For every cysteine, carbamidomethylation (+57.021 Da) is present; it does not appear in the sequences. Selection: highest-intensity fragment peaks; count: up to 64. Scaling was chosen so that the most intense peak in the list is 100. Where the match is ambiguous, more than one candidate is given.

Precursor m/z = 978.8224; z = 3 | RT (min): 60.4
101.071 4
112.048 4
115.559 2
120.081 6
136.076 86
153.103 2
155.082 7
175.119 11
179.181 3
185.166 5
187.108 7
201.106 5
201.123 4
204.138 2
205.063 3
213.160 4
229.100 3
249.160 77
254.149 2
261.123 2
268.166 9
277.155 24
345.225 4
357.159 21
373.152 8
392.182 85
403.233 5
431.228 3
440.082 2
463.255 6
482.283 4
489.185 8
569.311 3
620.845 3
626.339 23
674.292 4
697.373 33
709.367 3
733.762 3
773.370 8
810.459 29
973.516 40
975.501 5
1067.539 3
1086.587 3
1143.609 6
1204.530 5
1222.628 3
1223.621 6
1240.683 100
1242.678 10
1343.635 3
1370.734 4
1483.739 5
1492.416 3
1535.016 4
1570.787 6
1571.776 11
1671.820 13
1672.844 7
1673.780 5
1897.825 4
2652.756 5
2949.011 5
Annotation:
ion	m/z
y1 +R	175.119
y3 +GI	345.225
y4 +H	482.283
y5 +S	569.311
y6 +G	626.339
y7 +A	697.373
y8 +I	810.459
y9 +Y	973.516
y10 +L	1086.587
y11 +G	1143.609
y12 +P	1240.683
y12++	620.845
y15 +SNE	1570.787
y16 +T	1671.820
y23++	1222.628
b2 +YI	277.155
b3 +D	392.182
a2	249.160
int. PG	155.082
int. VT	201.123
int. PGL	268.166
int. PM[+15.9949]Q	373.152
int. PGLY	431.228
imm. Q	101.071
imm. Y	136.076
ID: YIDVPM[+15.9949]QLGMVTSNEPGLYIAGSHGIR
Assignment confidence: possible, 60%
Close rivals: YIDVPMQLGM[+15.9949]VTSNEPGLYIAGSHGIR (unlikely, 35%)
Same sequence; the site is what is uncertain.
Protein: Peptidase, M24 (TPE_1651, S6A0D7)
Observed mass: 2933.445 Da

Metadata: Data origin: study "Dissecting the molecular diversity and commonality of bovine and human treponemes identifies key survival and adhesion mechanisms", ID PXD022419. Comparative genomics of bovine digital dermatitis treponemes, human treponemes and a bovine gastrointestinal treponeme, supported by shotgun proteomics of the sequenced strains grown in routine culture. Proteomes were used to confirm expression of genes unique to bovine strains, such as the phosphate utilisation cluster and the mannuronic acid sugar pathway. Experimental condition: organism: Treponema pedis; material: cell pellet. Proteolytic enzyme: trypsin. Spectra from Q Exactive.